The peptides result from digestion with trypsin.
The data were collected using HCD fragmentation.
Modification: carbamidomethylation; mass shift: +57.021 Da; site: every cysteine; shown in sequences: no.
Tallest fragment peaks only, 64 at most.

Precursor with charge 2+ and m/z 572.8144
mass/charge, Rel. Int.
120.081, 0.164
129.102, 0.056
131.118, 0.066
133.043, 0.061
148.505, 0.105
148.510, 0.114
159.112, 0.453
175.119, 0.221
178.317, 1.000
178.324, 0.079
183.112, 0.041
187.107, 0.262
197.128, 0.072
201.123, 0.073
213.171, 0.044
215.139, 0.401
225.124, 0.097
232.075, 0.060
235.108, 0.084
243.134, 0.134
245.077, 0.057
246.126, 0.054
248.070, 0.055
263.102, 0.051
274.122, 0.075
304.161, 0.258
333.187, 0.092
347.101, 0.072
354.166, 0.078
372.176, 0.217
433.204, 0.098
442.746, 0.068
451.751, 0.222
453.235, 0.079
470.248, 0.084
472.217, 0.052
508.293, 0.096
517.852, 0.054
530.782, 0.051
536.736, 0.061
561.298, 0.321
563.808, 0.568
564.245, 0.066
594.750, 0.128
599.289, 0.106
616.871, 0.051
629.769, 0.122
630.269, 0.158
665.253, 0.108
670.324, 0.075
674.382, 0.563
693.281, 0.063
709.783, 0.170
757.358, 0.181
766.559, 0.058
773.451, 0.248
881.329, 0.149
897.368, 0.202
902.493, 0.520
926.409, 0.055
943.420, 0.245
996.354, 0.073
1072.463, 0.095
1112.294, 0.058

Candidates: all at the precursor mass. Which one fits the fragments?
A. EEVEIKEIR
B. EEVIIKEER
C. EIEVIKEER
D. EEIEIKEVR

C, i.e. EIEVIKEER.

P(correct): 98%
Identified fragments:
* 175.119 = y1
* 215.139 = a2
* 225.124 = b2-H2O
* 243.134 = b2
* 304.161 = y2
* 354.166 = b3-H2O
* 372.176 = b3
* 433.204 = y3
* 442.746 = y7-H2O 2+
* 451.751 = y7 2+
* 453.235 = b4-H2O
* 508.293 = y8 2+
* 561.298 = y4
* 563.808 = precursor-H2O 2+
* 674.382 = y5
* 773.451 = y6
* 902.493 = y7
Another precursor seems to contribute: SVLCADEGESAEHSAR (3+), giving b2 187.107, y3 333.187, y4 470.248, y5 599.289, y6 670.324, y7 757.358, y9 943.420, y10 1072.463